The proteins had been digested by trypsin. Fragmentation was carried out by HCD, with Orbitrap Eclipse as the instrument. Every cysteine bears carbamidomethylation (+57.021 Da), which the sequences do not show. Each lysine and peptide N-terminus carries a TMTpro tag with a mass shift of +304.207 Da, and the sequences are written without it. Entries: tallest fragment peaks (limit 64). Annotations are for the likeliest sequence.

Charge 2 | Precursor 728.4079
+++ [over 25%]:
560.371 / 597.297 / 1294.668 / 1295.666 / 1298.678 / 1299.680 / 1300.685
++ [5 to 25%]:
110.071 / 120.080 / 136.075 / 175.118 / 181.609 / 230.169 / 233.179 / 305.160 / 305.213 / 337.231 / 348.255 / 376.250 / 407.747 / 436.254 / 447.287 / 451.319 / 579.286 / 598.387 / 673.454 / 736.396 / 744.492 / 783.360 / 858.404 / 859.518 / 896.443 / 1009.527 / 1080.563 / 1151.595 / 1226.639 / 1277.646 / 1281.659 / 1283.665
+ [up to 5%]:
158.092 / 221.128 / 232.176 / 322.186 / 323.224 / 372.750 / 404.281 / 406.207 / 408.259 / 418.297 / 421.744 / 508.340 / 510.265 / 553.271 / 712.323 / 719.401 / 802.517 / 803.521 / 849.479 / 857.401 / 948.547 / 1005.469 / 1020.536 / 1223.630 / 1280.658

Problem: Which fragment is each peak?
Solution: 120.080 = immonium F, 158.092 = y1-NH3, 175.118 = y1, 305.160 = y2-NH3, 305.213 = whole tag, 322.186 = y2, 348.255 = a1, 376.250 = b1, 406.207 = y3-NH3, 447.287 = b2, 510.265 = y4, 560.371 = b3, 579.286 = y5-H2O, 597.297 = y5, 673.454 = b4, 712.323 = y6, 719.401 = precursor-H2O^2+, 744.492 = b5, 783.360 = y7, 859.518 = b6, 896.443 = y8, 1009.527 = y9, 1080.563 = y10

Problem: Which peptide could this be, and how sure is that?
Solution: AAIIADSSTFR
Assignment confidence: 0.99

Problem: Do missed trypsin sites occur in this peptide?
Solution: Count: 0.

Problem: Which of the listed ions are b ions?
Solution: b1, b2, b3, b4, b5 and b6.

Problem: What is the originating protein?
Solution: Eukaryotic translation initiation factor 4 gamma 3 (EIF4G3, O43432), residues 1473 to 1483.

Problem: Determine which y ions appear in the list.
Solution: y1, y2, y4, y5, y6, y7, y8, y9 and y10.